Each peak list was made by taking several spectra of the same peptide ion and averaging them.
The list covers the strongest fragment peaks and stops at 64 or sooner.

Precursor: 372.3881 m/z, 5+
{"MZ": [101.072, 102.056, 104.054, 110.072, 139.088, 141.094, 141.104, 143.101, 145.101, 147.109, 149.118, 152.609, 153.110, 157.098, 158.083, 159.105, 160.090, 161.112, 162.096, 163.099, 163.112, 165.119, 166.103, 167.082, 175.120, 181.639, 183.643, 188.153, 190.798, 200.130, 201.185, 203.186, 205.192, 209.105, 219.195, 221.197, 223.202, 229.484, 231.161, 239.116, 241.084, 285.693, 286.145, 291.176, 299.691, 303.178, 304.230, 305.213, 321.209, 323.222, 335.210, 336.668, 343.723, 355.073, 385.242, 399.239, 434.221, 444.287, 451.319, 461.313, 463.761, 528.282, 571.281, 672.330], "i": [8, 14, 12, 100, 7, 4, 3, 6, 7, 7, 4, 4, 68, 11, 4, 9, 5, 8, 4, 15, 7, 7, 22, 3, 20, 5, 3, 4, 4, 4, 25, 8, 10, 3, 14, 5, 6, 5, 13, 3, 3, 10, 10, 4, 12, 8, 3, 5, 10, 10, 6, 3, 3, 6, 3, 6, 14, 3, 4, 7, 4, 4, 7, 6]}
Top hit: (+304.21)-RHAQEEMTHMQR (confident)
Elemental formula: C68[13C]7H124N27[15N]O23S2 | Share of listed intensity explained: 43% | Protein: Bacterial non-heme ferritin (ftnA, P0A998) | Protein positions: 45-56 | Species: Escherichia coli
Fragment ions: 175.120: y1, 303.178: y2, 434.221: y3, 571.281: y4, 286.145: y4++, 672.330: y5, 336.668: y5++, 461.313: b1, 231.161: b1++, 299.691: b2++, 200.130: b2+++, 335.210: b3++, 399.239: b4++, 463.761: b5++, 528.282: b6++, 209.105: y3-NH3++, 291.176: b2-NH3++, 101.072: Imm-Q, 102.056: Imm-E, 104.054: Imm-M, 110.072: Imm-H, 305.213: intact tag

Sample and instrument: Species sampled: Escherichia coli. The experiment used HCD for fragmentation.